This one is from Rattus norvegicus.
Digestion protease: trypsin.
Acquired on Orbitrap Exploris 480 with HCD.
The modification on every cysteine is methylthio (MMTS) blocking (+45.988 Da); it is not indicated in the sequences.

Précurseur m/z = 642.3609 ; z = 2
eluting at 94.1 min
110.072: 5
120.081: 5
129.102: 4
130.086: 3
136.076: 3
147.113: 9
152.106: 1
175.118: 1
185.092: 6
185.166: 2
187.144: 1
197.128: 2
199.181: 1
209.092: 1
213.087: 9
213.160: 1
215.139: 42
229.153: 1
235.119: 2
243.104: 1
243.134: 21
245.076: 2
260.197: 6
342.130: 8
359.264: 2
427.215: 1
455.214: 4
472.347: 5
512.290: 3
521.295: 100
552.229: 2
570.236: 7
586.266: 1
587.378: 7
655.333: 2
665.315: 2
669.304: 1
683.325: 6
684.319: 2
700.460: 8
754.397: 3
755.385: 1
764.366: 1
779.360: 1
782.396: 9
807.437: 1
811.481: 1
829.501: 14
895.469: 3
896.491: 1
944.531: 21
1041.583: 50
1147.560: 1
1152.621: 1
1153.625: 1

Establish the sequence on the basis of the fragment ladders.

For precursor m/z 642.3609 and charge 2+: neutral mass 1282.707 Da.

y series | from C-terminus | start H2O + H+ (19.018):
y1 147.113: +128.095 = K
y2 260.197: +113.084 = L/I
y3 359.264: +99.067 = V
y4 472.347: +113.083 = L/I
y5 587.378: +115.031 = D
y6 700.460: +113.082 = L/I
y7 829.501: +129.041 = E
y8 944.531: +115.030 = D
y9 1041.583: +97.052 = P
Going from the last y ion to the whole peptide (MH+): 242.13 = perhaps E + L/I, or K + N (order unknown)

With a proton (1.007) as the starting point, the b ladder from the N-terminus reads:
b2 243.134: +242.127 = perhaps E + L/I, or K + N (order unknown)
b4 455.214: +212.080 = perhaps D + P (order unknown)

Result: [242.127 Da]PDELDLVLK, incomplete where a mass is shown. Any L could be I.

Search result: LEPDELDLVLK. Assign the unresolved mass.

LE weighs 242.127, for the gap of 242.127.
The peptide's calculated mass is 1282.702 Da.

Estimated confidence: 99%
Annotated peaks: y1-18 129.10, y1-17 130.09, y1 147.11, int. PD-28 185.09, int. LV-28 185.17, int. PD 213.09, int. LV 213.16, a2 215.14, b2 243.13, int. DE 245.08, y2 260.20, int. EPD 342.13, y3 359.26, a4 427.22, b4 455.21, y4 472.35, y9-18^2 512.29, y9^2 521.30, int. PDELD 570.24, y5 587.38, int. PDELDL 683.33, y6 700.46, y7 829.50, y8 944.53, y9 1041.58, y10-18 1152.62, y10-18 iso1 1153.63